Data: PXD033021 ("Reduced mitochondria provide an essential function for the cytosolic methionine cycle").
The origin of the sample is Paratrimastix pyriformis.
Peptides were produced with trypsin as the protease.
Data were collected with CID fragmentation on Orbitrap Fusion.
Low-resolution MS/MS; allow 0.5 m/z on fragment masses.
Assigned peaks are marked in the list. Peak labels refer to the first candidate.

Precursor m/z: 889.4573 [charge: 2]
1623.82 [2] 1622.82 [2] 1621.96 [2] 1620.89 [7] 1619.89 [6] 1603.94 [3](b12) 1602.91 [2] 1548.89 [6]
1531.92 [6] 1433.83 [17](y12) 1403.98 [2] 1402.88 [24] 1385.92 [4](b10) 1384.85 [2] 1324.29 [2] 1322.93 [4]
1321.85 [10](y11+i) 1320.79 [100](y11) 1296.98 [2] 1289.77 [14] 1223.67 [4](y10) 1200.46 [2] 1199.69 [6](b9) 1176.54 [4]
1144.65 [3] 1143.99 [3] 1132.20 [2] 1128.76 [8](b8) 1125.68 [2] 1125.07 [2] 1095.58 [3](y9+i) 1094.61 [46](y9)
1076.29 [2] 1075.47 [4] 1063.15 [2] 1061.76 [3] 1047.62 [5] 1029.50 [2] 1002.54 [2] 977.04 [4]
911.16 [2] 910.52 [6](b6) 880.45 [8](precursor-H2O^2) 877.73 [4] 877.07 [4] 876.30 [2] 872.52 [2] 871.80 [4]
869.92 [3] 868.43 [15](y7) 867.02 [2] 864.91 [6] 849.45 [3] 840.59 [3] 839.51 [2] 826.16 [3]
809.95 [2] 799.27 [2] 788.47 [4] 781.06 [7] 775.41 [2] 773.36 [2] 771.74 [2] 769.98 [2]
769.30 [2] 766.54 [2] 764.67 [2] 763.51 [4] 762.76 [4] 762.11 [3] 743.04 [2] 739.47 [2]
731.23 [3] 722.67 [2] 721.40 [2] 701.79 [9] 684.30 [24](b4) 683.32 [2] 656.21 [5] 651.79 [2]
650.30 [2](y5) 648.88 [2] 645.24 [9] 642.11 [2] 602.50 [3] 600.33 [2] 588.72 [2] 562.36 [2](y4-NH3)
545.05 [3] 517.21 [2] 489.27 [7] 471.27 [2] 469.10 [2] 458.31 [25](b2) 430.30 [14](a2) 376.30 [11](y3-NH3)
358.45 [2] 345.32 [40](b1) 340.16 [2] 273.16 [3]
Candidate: (+229.16)-DIPEPEFAAWFAR (99%)
Calculated mass: 1776.9038 Da | Mass error: -2.1 ppm | Matched intensity: 55% | Cleavages seen: 9 of 12 | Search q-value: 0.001 | Protein match: Phospholipid-transporting ATPase (PAPYR_5284, A0ABQ8UPZ3) | Order taken from the database: P5-E6, F7-A8, F11-A12